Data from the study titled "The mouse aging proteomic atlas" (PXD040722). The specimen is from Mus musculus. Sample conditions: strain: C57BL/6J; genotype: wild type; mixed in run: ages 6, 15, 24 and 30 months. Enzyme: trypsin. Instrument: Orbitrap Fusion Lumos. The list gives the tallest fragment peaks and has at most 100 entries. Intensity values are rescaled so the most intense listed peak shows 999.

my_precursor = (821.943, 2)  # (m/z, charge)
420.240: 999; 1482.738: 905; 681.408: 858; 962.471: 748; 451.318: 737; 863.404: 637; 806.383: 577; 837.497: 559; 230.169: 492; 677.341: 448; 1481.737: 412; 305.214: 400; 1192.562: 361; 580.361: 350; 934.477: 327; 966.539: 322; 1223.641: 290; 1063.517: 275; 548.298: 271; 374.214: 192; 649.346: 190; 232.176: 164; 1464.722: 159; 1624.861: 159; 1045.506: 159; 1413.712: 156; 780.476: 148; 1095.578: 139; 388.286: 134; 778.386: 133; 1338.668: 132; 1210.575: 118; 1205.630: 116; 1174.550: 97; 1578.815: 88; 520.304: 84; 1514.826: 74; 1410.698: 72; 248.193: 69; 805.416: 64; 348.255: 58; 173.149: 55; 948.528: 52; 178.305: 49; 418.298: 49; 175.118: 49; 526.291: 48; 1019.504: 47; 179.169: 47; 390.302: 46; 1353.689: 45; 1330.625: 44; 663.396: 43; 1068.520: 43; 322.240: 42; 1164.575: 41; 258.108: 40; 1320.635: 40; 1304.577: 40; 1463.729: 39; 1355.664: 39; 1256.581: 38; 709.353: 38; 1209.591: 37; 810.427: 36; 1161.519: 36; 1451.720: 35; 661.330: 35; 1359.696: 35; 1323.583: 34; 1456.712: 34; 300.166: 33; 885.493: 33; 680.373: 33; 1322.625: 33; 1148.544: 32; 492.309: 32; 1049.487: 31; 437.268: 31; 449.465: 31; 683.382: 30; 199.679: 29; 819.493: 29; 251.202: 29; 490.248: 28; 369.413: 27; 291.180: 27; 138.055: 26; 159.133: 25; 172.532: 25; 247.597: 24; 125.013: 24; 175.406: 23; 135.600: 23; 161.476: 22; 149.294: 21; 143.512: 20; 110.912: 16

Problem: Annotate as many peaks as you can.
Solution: 451.318 is y1 | 580.361 is y2 | 681.408 is y3 | 780.476 is y4 | 837.497 is y5 | 966.539 is y6 | 1095.578 is y7 | 1223.641 is y8 | 420.240 is b1 | 548.298 is b2 | 677.341 is b3 | 806.383 is b4 | 863.404 is b5 | 962.471 is b6 | 1063.517 is b7 | 1192.562 is b8 | 663.396 is y3-H2O | 819.493 is y5-H2O | 948.528 is y6-H2O | 1205.630 is y8-H2O | 1045.506 is b7-H2O | 1174.550 is b8-H2O | 520.304 is a2 | 649.346 is a3 | 778.386 is a4 | 934.477 is a6 | 258.108 is int QE | 305.214 is whole tag

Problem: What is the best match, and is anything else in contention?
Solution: [+304.2071]-DQEEGVTEK[+304.2071]
Posterior probability: 0.99

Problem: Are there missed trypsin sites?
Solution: It has none.